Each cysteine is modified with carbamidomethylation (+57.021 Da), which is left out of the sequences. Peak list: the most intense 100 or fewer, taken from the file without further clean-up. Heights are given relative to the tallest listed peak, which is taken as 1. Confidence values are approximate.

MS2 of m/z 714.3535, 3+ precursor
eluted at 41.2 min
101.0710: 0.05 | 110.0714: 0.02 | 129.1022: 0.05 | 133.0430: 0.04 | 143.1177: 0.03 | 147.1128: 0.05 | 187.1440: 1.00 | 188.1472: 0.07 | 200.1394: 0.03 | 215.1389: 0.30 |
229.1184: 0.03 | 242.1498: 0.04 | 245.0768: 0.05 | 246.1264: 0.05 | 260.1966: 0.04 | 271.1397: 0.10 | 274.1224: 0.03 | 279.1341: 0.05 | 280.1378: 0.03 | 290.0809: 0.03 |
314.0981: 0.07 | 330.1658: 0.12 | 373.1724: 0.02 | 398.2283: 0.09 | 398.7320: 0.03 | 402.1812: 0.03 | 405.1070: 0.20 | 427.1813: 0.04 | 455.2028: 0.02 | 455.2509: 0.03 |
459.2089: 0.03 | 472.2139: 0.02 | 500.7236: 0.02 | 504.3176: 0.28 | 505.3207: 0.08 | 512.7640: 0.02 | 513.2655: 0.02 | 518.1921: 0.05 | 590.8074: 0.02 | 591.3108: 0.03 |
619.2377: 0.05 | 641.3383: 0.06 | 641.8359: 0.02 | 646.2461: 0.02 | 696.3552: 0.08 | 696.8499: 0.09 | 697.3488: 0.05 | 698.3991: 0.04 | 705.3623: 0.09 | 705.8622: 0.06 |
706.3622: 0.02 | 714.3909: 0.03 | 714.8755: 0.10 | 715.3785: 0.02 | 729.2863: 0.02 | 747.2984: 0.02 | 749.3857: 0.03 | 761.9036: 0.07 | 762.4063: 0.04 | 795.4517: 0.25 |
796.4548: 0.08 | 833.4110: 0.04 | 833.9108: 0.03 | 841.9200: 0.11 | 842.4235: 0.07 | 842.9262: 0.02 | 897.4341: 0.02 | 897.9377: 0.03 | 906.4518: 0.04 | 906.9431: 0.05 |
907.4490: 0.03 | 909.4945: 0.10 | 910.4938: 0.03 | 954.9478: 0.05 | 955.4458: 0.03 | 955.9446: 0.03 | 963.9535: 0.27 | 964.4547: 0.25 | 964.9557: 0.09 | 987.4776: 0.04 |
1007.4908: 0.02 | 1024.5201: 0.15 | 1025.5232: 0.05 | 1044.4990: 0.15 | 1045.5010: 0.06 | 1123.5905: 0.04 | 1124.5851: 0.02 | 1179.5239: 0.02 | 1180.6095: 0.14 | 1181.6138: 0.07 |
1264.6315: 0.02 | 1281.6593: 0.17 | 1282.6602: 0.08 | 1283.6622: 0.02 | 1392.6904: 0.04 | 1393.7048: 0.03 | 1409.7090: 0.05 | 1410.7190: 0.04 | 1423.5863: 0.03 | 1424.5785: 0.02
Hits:
* TLDQ[Deamidated]CIQTGVDNPGHPFIK (99%)
Precursor mass error: +6.0 ppm; Neutral mass: 2140.039 Da
Interpreted peaks: 147.1128 = y1, 260.1966 = y2, 504.3176 = y4, 698.3991 = y6, 795.4517 = y7, 398.2283 = y7^2, 909.4945 = y8, 455.2509 = y8^2, 1024.5201 = y9, 512.7640 = y9^2, 1123.5905 = y10, 1180.6095 = y11, 590.8074 = y11^2, 1281.6593 = y12, 641.3383 = y12^2, 1409.7090 = y13, 705.3623 = y13^2, 761.9036 = y14^2, 841.9200 = y15^2, 963.9535 = y17^2, 215.1389 = b2, 330.1658 = b3, 459.2089 = b4, 619.2377 = b5, 129.1022 = y1-H2O, 1007.4908 = y9-NH3, 1264.6315 = y12-NH3, 1392.6904 = y13-NH3, 696.3552 = y13-H2O^2, 696.8499 = y13-NH3^2, 833.4110 = y15-NH3^2, 897.4341 = y16-H2O^2, 954.9478 = y17-H2O^2, 187.1440 = a2, 229.1184 = int. LD, 242.1498 = int. IQ, 245.0768 = int. DQ[Deamidated], 246.1264 = int. CI-CO, 274.1224 = int. CI, 290.0809 = int. Q[Deamidated]C, 373.1724 = int. TGVD, 402.1812 = int. CIQ, 405.1070 = int. DQ[Deamidated]C, 518.1921 = int. LDQ[Deamidated]C, 101.0710 = imm(Q), 110.0714 = imm(H), 133.0430 = imm(C(cam)), 188.1472 = a2+i, 398.7320 = y7^2+i, 505.3207 = y4+i, 513.2655 = y9^2+i, 641.8359 = y12^2+i, 697.3488 = y13-NH3^2+i, 705.8622 = y13^2+i, 706.3622 = y13^2+2i, 762.4063 = y14^2+i, 796.4548 = y7+i, 833.9108 = y15-NH3^2+i, 842.4235 = y15^2+i, 842.9262 = y15^2+2i, 897.9377 = y16-H2O^2+i, 910.4938 = y8+i, 955.4458 = y17-H2O^2+i, 955.9446 = y17-H2O^2+2i, 964.4547 = y17^2+i, 964.9557 = y17^2+2i, 1025.5232 = y9+i, 1124.5851 = y10+i, 1181.6138 = y11+i, 1282.6602 = y12+i, 1283.6622 = y12+2i, 1393.7048 = y13-NH3+i, 1410.7190 = y13+i

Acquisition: The specimen is from Homo sapiens. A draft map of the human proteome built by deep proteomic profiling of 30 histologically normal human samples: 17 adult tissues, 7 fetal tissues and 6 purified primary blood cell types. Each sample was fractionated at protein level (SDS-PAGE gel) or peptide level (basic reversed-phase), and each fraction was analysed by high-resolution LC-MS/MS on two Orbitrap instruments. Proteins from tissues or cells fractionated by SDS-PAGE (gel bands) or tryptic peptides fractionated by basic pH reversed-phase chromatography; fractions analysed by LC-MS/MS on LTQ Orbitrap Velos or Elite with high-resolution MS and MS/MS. The sample: clinical group: histologically normal; time: adult; material: heart; extract: basic reversed-phase peptide fractionation; method: basic reversed-phase fractionation, LTQ Orbitrap Velos; fraction: 05. The fragments were produced by HCD.